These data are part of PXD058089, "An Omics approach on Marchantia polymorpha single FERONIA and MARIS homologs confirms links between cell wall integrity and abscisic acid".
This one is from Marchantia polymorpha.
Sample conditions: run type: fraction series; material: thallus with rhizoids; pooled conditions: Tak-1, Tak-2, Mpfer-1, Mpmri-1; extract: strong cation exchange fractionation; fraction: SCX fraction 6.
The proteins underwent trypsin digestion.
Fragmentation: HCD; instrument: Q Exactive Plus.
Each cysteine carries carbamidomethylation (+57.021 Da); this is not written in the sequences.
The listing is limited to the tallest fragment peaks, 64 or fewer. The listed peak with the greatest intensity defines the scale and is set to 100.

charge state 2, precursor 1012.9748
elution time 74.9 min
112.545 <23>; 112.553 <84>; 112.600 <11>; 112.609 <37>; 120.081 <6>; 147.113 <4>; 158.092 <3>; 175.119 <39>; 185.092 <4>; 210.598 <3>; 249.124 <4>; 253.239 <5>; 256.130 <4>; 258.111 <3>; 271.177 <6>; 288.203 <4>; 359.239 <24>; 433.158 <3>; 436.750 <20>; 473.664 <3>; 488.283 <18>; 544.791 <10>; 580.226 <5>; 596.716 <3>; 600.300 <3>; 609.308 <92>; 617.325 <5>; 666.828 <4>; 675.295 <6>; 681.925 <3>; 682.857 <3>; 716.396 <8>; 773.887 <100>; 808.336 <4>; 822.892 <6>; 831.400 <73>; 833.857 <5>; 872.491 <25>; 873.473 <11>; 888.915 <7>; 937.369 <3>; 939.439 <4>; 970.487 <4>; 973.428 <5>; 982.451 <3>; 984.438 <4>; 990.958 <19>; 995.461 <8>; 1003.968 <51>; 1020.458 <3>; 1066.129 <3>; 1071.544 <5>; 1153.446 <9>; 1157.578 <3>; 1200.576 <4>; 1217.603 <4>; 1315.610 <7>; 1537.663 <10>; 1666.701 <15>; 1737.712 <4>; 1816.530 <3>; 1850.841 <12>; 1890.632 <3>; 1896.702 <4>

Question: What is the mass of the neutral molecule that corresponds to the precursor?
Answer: With 1.00728 as the proton mass, (m/z − 1.00728) × 2 = 2023.935 Da.

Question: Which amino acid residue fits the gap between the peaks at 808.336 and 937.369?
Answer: Between the peaks lies a gap of 129.033, matching glutamate (E), for which the residue mass is 129.043.

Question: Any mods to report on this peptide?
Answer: None.

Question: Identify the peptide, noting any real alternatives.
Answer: FTDDTIDETDRVEEAIR
Assignment confidence: 0.99
Next best: n/a

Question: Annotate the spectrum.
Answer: 120.081 -> imm. F; 158.092 -> y1-NH3; 175.119 -> y1; 249.124 -> b2; 271.177 -> y2-NH3; 288.203 -> y2; 359.239 -> y3; 433.158 -> TDDT internal; 488.283 -> y4; 544.791 -> y9++; 580.226 -> b5; 600.300 -> y5-NH3; 609.308 -> y10++; 617.325 -> y5; 666.828 -> y11++; 675.295 -> b6-H2O; 716.396 -> y6; 773.887 -> y13++; 808.336 -> b7; 822.892 -> y14-NH3++; 831.400 -> y14++; 833.857 -> b14++; 872.491 -> y7; 888.915 -> y15++; 937.369 -> b8; 939.439 -> y16++; 970.487 -> y8-NH3; 1003.968 -> prec-H2O++; 1071.544 -> y9-NH3; 1153.446 -> b10; 1200.576 -> y10-NH3; 1217.603 -> y10; 1315.610 -> y11-NH3; 1537.663 -> b13; 1666.701 -> b14; 1850.841 -> b16

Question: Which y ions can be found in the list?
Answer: y1, y2, y3, y4, y5, y6, y7, y9, y10, y11, y13, y14, y15 and y16.